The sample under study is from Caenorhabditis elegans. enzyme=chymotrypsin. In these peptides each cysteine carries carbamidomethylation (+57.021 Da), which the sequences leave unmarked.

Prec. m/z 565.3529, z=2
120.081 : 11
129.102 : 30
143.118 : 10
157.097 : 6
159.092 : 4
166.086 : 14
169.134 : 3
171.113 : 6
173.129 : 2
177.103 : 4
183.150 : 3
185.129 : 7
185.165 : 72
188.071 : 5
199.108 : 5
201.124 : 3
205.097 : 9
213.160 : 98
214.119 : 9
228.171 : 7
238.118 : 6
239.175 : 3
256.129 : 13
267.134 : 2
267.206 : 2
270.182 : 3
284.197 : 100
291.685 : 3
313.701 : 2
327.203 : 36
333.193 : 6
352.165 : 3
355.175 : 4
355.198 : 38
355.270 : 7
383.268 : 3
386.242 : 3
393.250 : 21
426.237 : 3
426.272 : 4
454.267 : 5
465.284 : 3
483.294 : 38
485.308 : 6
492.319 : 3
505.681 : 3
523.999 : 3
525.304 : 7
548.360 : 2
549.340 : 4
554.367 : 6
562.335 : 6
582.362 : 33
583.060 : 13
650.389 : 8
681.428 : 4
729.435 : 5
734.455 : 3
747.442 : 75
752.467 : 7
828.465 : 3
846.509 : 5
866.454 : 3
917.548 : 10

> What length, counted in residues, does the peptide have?
It contains 11 residues.

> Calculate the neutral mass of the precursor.
1128.691 Da, from (m/z − 1.00728) × 2.

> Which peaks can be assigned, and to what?
120.081 (immonium F); 129.102 (GV-28 internal); 143.118 (AV-28 internal); 157.097 (GV internal); 166.086 (y1); 171.113 (AV internal); 185.129 (IA internal); 185.165 (a2); 199.108 (PT internal); 213.160 (b2); 228.171 (VK internal); 238.118 (PTG-18 internal); 256.129 (PTG internal); 284.197 (b3); 355.198 (VPTG internal); 355.270 (a4); 383.268 (b4); 386.242 (TGVK internal); 393.250 (y3); 483.294 (PTGVK internal); 492.319 (y4); 549.340 (y5); 582.362 (PTGVKV internal); 650.389 (y6); 729.435 (y7-18); 747.442 (y7); 846.509 (y8); 917.548 (y9)

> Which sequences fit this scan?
{"VIAVPTGVKVF": "99%"}